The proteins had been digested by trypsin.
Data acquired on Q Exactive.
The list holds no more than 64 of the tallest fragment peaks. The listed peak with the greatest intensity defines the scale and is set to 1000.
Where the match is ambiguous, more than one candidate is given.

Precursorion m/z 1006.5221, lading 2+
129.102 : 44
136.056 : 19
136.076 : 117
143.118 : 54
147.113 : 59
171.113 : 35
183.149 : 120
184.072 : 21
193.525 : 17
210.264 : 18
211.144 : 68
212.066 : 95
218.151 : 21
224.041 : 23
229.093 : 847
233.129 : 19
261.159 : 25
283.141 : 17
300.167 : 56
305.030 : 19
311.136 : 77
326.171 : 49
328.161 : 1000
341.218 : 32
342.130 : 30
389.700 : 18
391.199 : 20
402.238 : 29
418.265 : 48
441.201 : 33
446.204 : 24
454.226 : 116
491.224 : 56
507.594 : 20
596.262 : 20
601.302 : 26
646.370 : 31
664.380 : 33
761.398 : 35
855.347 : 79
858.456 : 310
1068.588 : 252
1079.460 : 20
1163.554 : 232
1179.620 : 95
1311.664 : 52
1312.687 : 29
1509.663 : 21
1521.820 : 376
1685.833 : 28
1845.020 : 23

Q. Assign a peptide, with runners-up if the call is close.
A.
- NNVYPIDQPIPDEVSLAK - 0.99

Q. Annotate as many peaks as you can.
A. 147.113 -> y1, 218.151 -> y2, 418.265 -> y4, 646.370 -> y6, 761.398 -> y7, 858.456 -> y8, 1068.588 -> y10, 1311.664 -> y12, 1521.820 -> y14, 229.093 -> b2, 328.161 -> b3, 491.224 -> b4, 129.102 -> y1-H2O, 1179.620 -> y11-NH3, 212.066 -> b2-NH3, 311.136 -> b3-NH3, 300.167 -> a3, 183.149 -> internal-PI-CO, 211.144 -> internal-PI, 326.171 -> internal-PID, 342.130 -> internal-PDE, 441.201 -> internal-PDEV, 454.226 -> internal-PIDQ, 136.076 -> immonium Y

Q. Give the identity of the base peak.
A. The peak at m/z 328.161 belongs to b3, i.e. the first 3 residues (NNV), charge 1+.

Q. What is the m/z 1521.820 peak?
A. Identity of m/z 1521.820: y14 - the last 14 residues (PIDQPIPDEVSLAK), charge 1+.

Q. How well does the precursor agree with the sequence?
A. Taking 1006.5204 as the calculated m/z, the error equals +1.7 ppm.

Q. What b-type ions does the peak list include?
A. b2, b3 and b4.